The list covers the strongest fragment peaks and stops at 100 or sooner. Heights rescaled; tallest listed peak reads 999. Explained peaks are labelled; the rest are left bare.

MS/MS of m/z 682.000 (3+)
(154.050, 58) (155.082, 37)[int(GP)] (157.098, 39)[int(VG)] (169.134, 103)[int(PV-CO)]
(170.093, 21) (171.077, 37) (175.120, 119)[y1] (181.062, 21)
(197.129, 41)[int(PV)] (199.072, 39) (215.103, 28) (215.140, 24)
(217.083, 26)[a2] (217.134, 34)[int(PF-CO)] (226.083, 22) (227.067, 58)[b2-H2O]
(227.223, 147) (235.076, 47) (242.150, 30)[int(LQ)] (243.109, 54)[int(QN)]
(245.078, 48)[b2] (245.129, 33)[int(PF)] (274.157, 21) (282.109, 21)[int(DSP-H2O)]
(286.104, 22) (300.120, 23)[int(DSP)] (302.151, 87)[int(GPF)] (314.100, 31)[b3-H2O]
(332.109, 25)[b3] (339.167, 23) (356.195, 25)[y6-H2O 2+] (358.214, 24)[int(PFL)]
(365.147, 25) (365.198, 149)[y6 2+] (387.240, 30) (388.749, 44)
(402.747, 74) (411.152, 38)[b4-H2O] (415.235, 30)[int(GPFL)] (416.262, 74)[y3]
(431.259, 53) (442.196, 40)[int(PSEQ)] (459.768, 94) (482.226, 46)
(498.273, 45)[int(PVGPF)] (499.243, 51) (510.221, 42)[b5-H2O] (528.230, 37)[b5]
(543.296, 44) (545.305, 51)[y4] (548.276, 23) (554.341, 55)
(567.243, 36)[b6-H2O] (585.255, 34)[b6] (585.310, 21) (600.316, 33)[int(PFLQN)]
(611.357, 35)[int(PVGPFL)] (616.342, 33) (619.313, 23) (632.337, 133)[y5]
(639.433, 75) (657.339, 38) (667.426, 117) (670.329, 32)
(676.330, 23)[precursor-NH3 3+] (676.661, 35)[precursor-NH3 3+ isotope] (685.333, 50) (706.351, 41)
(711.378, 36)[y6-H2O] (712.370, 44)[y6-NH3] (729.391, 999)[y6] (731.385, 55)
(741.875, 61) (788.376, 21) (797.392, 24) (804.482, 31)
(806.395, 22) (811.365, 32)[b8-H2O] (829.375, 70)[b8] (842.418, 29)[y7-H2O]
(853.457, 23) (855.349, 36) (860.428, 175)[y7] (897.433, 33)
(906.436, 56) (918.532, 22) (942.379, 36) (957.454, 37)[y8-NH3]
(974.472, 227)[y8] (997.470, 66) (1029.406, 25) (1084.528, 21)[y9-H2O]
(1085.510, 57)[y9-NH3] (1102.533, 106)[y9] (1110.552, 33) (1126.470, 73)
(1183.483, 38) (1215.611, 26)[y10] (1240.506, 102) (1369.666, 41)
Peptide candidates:
#1 EDSPVGPFLQNMPSEQIR: 0.99
PTMs: none | Calculated monoisotopic mass: 2042.9731 Da | Matched intensity: 61% | Precursor neutral mass: 2042.978 Da

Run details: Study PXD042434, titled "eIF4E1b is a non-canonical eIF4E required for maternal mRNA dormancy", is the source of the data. The specimen is from Danio rerio. The protease used was trypsin. Fragmentation method: HCD.